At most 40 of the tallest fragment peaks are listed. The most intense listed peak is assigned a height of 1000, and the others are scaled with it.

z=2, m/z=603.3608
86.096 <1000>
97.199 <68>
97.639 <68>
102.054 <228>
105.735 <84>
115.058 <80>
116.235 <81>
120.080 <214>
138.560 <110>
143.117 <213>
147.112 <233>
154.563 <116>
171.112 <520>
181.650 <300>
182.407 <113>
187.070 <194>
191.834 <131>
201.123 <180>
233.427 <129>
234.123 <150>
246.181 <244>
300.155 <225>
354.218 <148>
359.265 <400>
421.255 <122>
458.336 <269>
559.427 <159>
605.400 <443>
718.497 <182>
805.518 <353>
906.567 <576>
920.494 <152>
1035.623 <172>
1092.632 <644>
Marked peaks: 147.11 y1, 246.18 y2, 359.27 y3, 458.34 y4, 605.40 y5, 718.50 y6, 805.52 y7, 906.57 y8, 1035.62 y9, 1092.63 y10, 171.11 b2, 300.16 b3, 143.12 a2, 187.07 int(GE), 201.12 int(SL), 86.10 L/I immonium, 102.05 E immonium, 120.08 F immonium
Call: LGETSLFVLVK - firm
Modifications: none; Formula: C57H96N12O16; Calculated mass: 1204.7067 Da; Share of listed intensity explained: 76%; Cleavages seen: 10 of 10; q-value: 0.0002; Residues whose order the peaks leave open: none

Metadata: The sample material stems from Arabidopsis thaliana. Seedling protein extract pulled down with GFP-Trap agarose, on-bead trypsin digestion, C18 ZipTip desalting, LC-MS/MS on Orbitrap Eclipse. Conditions of this sample: material: seedlings; time: 1 week old; genotype: wild type; treatment: GFP-Trap pull-down; extract: GFP-Trap immunoprecipitate, on-bead digest. The digest was prepared with trypsin. The instrument was Orbitrap Eclipse, and the fragmentation method was HCD.